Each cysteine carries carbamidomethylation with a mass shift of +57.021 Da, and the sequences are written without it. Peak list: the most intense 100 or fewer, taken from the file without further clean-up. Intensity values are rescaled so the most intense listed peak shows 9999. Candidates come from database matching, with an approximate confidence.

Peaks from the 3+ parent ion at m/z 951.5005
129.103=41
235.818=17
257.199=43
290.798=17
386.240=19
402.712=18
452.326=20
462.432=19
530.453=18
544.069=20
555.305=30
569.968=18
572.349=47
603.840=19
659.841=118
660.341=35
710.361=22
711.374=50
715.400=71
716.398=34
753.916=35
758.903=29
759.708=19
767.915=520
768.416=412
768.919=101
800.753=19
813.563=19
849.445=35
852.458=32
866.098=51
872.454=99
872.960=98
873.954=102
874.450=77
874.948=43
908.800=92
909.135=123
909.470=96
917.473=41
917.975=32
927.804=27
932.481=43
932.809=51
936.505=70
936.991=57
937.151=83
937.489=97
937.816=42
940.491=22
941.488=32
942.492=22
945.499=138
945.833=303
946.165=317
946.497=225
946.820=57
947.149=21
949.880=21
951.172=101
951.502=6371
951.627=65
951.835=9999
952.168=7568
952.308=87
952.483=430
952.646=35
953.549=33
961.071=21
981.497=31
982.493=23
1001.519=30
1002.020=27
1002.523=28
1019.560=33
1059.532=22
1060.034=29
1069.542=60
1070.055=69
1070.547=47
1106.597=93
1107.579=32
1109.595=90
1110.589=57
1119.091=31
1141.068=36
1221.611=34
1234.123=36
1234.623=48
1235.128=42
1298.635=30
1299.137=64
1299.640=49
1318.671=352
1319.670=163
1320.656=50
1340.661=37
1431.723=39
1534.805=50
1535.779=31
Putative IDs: {"KKETEVHEKPSQLPDSGLNYGLNIR": "99%"}
Modified residues: none
Theoretical neutral mass: 2851.4828 Da
Precursor error: -1.1 ppm
Explained intensity: 94%
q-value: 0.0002
Protein match: Pre-mRNA-splicing factor cwf28 (cwf28, O43031)
Species: Schizosaccharomyces pombe
Neutral mass: 2851.480 Da
Residues whose order the peaks leave open: T4-E5, P10-Q12, G17-L18, G21-R25
Interpreted peaks:
- 572.349: y(5)
- 849.445: y(7)
- 1019.560: y(9)
- 1106.597: y(10)
- 1221.611: y(11)
- 1318.671: y(12)
- 659.841: y(12)(2+)
- 872.454: y(16)(2+)
- 936.505: y(17)(2+)
- 1069.542: y(19)(2+)
- 1119.091: y(20)(2+)
- 1234.123: y(22)(2+)
- 1298.635: y(23)(2+)
- 908.800: y(24)(3+)
- 257.199: b(2)
- 129.103: b(2)(2+)
- 386.240: b(3)
- 715.400: b(6)
- 852.458: b(7)
- 981.497: b(8)
- 1109.595: b(9)
- 555.305: b(9)(2+)
- 711.374: b(12)(2+)
- 1534.805: b(13)
- 767.915: b(13)(2+)
- 873.954: b(15)(2+)
- 917.473: b(16)(2+)
- 1059.532: b(19)(2+)
- 1141.068: b(20)(2+)
- 758.903: b(13)-18(2+)
- 936.991: b(17)-18(2+)
- 945.499: parent-18(3+)
- 945.833: parent-17(3+)
- 951.502: parent(3+)
- 660.341: y(12)(2+) iso1
- 716.398: b(6) iso1
- 768.416: b(13)(2+) iso1
- 768.919: b(13)(2+) iso2
- 872.960: y(16)(2+) iso1
- 874.450: b(15)(2+) iso1
- 874.948: b(15)(2+) iso2
- 909.135: y(24)(3+) iso1
- 909.470: y(24)(3+) iso2
- 917.975: b(16)(2+) iso1
- 937.489: b(17)-18(2+) iso1
- 946.165: parent-17(3+) iso1
- 946.497: parent-17(3+) iso2
- 951.835: parent(3+) iso1
- 952.168: parent(3+) iso2
- 982.493: b(8) iso1
- 1060.034: b(19)(2+) iso1
- 1110.589: b(9) iso1
- 1234.623: y(22)(2+) iso1
- 1235.128: y(22)(2+) iso2
- 1299.137: y(23)(2+) iso1
- 1299.640: y(23)(2+) iso2
- 1319.670: y(12) iso1

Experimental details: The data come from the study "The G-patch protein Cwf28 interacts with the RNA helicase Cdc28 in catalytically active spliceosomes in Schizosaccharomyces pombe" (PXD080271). Sample source (organism): Schizosaccharomyces pombe. Protease for the digest: trypsin. Instrument = LTQ Orbitrap Elite; fragmentation = HCD.